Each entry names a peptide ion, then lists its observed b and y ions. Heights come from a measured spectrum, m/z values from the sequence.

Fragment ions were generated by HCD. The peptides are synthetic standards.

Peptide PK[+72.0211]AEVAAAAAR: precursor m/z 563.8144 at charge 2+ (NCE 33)
175.119;121 = y1
246.156;14 = y2
298.176;370 = b2
317.193;20 = y3
369.213;130 = b3
388.230;32 = y4
459.267;95 = y5
498.256;114 = b4
515.288;23 = y10(2+)
530.305;233 = y6
597.324;32 = b5
629.373;206 = y7
668.361;19 = b6
758.416;321 = y8
810.436;15 = b8
829.453;1000 = y9
1029.569;319 = y10

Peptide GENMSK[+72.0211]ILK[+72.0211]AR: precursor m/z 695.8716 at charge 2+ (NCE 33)
175.119;278 = y1
187.071;236 = b2
246.156;222 = y2
301.114;349 = b3
432.155;39 = b4
436.782;25 = y6(2+)
446.272;375 = y3
480.298;19 = y7(2+)
519.187;23 = b5
545.818;33 = y8(2+)
559.356;587 = y4
672.440;623 = y5
719.303;41 = b6
832.387;22 = b7
872.556;489 = y6
959.588;1000 = y7
1090.629;263 = y8
1145.587;17 = b9
1204.672;107 = y9

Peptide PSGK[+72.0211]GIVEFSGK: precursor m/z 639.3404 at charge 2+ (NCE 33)
147.113;144 = y1
185.092;304 = b2
204.134;312 = y2
242.114;108 = b3
291.166;498 = y3
306.671;7 = b6(2+)
356.205;14 = b7(2+)
420.727;11 = b8(2+)
438.235;508 = y4
442.230;337 = b4
499.251;169 = b5
518.787;45 = y9(2+)
537.777;7 = b10(2+)
547.298;23 = y10(2+)
567.277;452 = y5
590.814;19 = y11(2+)
612.335;266 = b6
666.346;578 = y6
711.404;137 = b7
779.430;153 = y7
836.451;1000 = y8
840.446;146 = b8
987.515;48 = b9
1036.567;159 = y9
1074.547;24 = b10
1093.589;623 = y10
1180.621;809 = y11

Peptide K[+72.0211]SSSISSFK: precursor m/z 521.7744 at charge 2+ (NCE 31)
147.113;411 = y1
288.155;541 = b2
294.181;203 = y2
375.187;179 = b3
378.200;146 = y7(2+)
381.213;132 = y3
448.722;28 = b8(2+)
462.219;80 = b4
468.245;443 = y4
575.304;52 = b5
581.329;151 = y5
662.336;7 = b6
668.361;246 = y6
755.393;1000 = y7
842.425;691 = y8

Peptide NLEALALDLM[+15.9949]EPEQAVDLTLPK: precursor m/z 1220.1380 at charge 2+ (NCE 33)
147.113;469 = y1
228.134;908 = b2
244.166;819 = y2
357.177;474 = b3
357.250;308 = y3
428.214;1000 = b4
541.298;412 = b5
571.381;315 = y5
612.335;408 = b6
686.408;323 = y6
1210.668;867 = y11
1486.746;342 = y13
1714.857;454 = y15

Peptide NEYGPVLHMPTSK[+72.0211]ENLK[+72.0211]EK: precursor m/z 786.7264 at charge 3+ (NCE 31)
147.113;232 = y1
244.093;1000 = b2
276.155;254 = y2
407.156;432 = b3
464.178;19 = b4
476.271;269 = y3
561.230;28 = b5
589.356;121 = y4
620.295;65 = b11(2+)
659.348;71 = y10(2+)
660.299;17 = b6
703.398;276 = y5
724.869;77 = y11(2+)
763.869;65 = b13(2+)
773.383;20 = b7
793.398;11 = y12(2+)
832.441;324 = y6
849.940;268 = y13(2+)
885.412;16 = b15(2+)
910.442;28 = b8
948.001;86 = y15(2+)
976.512;415 = y16(2+)
1032.557;62 = y7
1058.043;418 = y17(2+)
1106.533;11 = b18(2+)
1119.589;51 = y8
1122.564;93 = y18(2+)
1220.637;73 = y9
1317.690;717 = y10
1448.730;230 = y11
1585.789;113 = y12

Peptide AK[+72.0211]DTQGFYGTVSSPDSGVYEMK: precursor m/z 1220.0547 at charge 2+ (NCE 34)
147.113;272 = y1
272.160;1000 = b2
278.153;487 = y2
387.187;351 = b3
488.235;173 = b4
570.259;619 = y4
673.315;136 = b6
726.349;200 = y6
813.381;464 = y7
1025.461;590 = y9
1112.493;250 = y10
1199.525;307 = y11
1456.662;212 = y14

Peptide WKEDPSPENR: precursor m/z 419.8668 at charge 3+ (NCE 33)
158.094;38 = b2(2+)
175.119;167 = y1
258.132;240 = y4(2+)
280.129;41 = b4(2+)
289.162;351 = y2
315.182;30 = b2
328.656;23 = b5(2+)
418.204;246 = y3
444.224;33 = b3
515.257;1000 = y4
559.251;162 = b4
602.289;63 = y5
656.304;23 = b5
699.342;59 = y6
743.336;10 = b6
943.412;7 = y8

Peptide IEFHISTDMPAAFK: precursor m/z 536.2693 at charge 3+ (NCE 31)
147.113;322 = y1
183.113;9 = y3(2+)
218.631;7 = y4(2+)
243.134;217 = b2
264.134;6 = b4(2+)
267.158;391 = y5(2+)
294.181;326 = y2
320.676;17 = b5(2+)
364.192;39 = b6(2+)
365.218;228 = y3
390.202;21 = b3
436.255;193 = y4
472.230;62 = b8(2+)
527.261;448 = b4
533.308;1000 = y5
609.303;184 = y11(2+)
640.345;200 = b5
657.313;12 = b12(2+)
664.349;218 = y6
682.837;99 = y12(2+)
747.358;143 = y13(2+)
779.376;141 = y7
828.425;14 = b7
880.423;49 = y8
943.452;381 = b8
967.455;372 = y9
1074.492;24 = b9
1080.539;164 = y10
1217.598;7 = y11

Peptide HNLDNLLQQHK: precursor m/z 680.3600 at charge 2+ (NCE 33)
147.113;287 = y1
252.109;1000 = b2
284.172;502 = y2
365.193;363 = b3
410.719;82 = b7(2+)
412.230;211 = y3
480.220;248 = b4
540.289;198 = y4
594.263;180 = b5
607.307;116 = b10(2+)
653.373;203 = y5
707.347;270 = b6
820.431;230 = b7
880.500;311 = y7
948.490;260 = b8
995.527;471 = y8
1076.548;346 = b9
1108.611;545 = y9
1222.654;623 = y10

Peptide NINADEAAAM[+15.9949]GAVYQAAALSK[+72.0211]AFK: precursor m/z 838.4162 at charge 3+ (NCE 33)
147.113;1000 = y1
183.113;337 = y3(2+)
228.134;858 = b2
294.181;773 = y2
365.218;436 = y3
652.366;497 = y5
765.451;329 = y6
836.488;428 = y7
978.562;857 = y9
1244.558;375 = b13
1269.684;315 = y11

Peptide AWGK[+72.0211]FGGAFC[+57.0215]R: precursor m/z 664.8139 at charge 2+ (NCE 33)
175.119;816 = y1
258.124;1000 = b2
315.145;137 = b3
515.261;131 = b4
610.277;130 = y5
667.298;516 = y6

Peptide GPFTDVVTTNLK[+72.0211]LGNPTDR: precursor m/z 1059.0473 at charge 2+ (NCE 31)
175.119;1000 = y1
302.150;199 = b3
391.194;110 = y3
403.198;220 = b4
488.246;743 = y4
518.225;194 = b5
602.289;156 = y5
617.293;332 = b6
659.311;521 = y6
716.361;149 = b7
758.406;44 = b14(2+)
772.395;579 = y7
800.439;53 = y14(2+)
817.409;146 = b8
908.476;47 = y16(2+)
914.478;22 = b17(2+)
972.511;285 = y8
1030.537;243 = y18(2+)
1032.500;73 = b10
1085.595;203 = y9
1145.584;51 = b11
1199.638;203 = y10
1300.686;357 = y11
1401.733;734 = y12
1500.802;303 = y13
1599.870;98 = y14
1714.897;33 = y15
1815.945;42 = y16
1942.976;14 = b18

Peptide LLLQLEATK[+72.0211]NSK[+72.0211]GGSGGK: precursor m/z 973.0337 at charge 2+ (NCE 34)
147.113;171 = y1
204.134;92 = y2
227.175;1000 = b2
261.156;173 = y3
340.259;274 = b3
348.188;174 = y4
405.209;266 = y5
462.231;854 = y6
468.318;312 = b4
581.402;123 = b5
662.347;336 = y7
749.379;482 = y8
863.422;754 = y9
1063.538;502 = y10
1164.585;537 = y11
1235.623;834 = y12
1364.665;763 = y13
1477.749;516 = y14
1605.808;101 = y15
1718.892;40 = y16